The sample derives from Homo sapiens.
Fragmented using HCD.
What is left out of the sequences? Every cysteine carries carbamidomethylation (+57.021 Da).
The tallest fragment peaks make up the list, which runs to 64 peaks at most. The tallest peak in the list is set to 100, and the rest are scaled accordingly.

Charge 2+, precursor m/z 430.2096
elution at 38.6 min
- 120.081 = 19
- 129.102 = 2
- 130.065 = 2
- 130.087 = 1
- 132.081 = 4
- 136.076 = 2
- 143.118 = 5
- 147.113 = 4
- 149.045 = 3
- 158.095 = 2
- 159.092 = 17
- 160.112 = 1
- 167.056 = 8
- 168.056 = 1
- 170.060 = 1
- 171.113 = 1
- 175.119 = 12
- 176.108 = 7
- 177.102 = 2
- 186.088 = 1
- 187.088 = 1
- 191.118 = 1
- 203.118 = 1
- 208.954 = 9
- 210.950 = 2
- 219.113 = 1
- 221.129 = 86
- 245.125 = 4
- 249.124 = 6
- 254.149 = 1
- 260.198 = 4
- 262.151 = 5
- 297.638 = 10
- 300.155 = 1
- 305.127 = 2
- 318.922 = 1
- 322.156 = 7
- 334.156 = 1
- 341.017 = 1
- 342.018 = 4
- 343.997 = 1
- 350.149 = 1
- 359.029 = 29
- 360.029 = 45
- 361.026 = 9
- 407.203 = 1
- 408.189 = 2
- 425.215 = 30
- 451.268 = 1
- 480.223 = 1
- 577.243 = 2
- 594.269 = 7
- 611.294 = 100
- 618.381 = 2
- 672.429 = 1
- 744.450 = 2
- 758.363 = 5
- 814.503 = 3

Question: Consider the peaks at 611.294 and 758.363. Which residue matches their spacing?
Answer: It works out to 147.069, which fits phenylalanine (F) (residue mass 147.068).

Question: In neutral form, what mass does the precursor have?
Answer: The neutral mass is 858.405 Da, from (m/z − 1.00728) × 2.

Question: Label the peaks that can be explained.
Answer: 175.119 = y1 +R, 262.151 = y2 +S, 425.215 = y3 +Y, 611.294 = y4 +W, 758.363 = y5 +F, 249.124 = b2 +TF, 158.095 = y1-NH3, 245.125 = y2-NH3, 407.203 = y3-H2O, 408.189 = y3-NH3, 594.269 = y4-NH3, 297.638 = y4-NH3^2+, 221.129 = a2, 322.156 = internal WY-CO, 334.156 = internal FW, 350.149 = internal WY, 120.081 = immonium F, 136.076 = immonium Y, 159.092 = immonium W

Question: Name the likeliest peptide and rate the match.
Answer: TFWYSR - 99%

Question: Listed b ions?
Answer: b2.

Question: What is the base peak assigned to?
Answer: The signal at m/z 611.294 is annotated y4: the last 4 residues (WYSR), charge 1+.

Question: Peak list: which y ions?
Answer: y1, y2, y3, y4 and y5.